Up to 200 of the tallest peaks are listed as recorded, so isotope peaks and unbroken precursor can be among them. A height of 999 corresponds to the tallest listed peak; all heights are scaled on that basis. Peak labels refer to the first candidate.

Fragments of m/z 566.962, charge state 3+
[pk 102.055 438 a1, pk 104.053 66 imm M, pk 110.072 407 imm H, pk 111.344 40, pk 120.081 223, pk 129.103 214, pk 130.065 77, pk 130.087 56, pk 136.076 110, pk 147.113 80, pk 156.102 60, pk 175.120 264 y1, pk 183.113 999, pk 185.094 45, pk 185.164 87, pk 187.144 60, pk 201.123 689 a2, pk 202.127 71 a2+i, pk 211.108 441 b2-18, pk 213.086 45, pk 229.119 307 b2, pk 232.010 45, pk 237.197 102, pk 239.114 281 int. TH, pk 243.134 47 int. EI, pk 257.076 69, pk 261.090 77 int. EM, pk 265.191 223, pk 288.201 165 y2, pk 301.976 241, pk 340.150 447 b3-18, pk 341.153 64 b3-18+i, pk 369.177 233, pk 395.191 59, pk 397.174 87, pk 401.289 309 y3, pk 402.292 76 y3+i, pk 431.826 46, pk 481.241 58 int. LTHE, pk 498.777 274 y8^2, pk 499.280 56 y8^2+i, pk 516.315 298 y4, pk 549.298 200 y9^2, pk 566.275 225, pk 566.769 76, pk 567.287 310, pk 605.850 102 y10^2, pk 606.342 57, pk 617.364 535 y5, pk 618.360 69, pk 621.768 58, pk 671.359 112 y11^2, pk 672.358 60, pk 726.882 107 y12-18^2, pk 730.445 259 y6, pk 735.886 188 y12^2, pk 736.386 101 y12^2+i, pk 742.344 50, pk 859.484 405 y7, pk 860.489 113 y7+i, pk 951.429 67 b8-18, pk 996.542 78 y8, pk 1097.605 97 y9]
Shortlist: {"EVEMLTHEITDLLR": 0.99}
Molecular formula: C73H123N19O25S | Matched intensity: 64% | Bond coverage: 12 of 13 | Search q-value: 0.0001

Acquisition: Sample from Arabidopsis thaliana. The peptides come from proteins digested with trypsin. The instrument in this experiment was Q Exactive HF; ions were fragmented by HCD.